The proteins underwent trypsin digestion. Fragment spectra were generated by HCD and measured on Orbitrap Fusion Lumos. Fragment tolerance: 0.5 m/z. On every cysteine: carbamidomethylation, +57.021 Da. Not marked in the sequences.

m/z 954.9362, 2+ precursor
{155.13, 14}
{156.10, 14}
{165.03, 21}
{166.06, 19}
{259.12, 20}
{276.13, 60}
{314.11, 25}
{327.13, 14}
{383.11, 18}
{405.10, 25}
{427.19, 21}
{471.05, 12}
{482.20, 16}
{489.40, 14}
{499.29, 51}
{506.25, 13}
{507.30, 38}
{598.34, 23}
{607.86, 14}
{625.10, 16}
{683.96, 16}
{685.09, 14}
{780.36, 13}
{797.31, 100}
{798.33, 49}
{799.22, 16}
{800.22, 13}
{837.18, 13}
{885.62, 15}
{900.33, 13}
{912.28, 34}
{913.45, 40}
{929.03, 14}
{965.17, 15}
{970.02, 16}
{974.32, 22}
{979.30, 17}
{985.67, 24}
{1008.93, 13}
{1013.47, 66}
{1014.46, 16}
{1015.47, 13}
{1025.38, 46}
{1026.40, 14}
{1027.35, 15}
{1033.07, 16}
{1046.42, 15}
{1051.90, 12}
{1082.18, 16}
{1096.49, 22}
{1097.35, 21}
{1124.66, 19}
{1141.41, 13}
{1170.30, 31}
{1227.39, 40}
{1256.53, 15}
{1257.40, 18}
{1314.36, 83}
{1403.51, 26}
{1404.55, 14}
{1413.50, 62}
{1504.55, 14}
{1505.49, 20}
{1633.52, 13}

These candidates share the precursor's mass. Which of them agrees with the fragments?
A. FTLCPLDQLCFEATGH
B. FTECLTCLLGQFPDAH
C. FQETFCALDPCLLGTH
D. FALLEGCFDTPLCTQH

Answer: C
Matched fragment ions of the b and y series: 2 for A, 4 for B, 14 for C and 1 for D.

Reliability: high
Peak identities:
  314.11 y3
  427.19 y4
  797.31 y7
  912.28 y8
  1025.38 y9
  1096.49 y10
  1256.53 y11
  1403.51 y12
  1504.55 y13
  1633.52 y14
  276.13 b2
  405.10 b3
  506.25 b4
  259.12 b2-NH3
  979.30 b8-H2O
  798.33 y7 isotope
  1026.40 y9 isotope
  1404.55 y12 isotope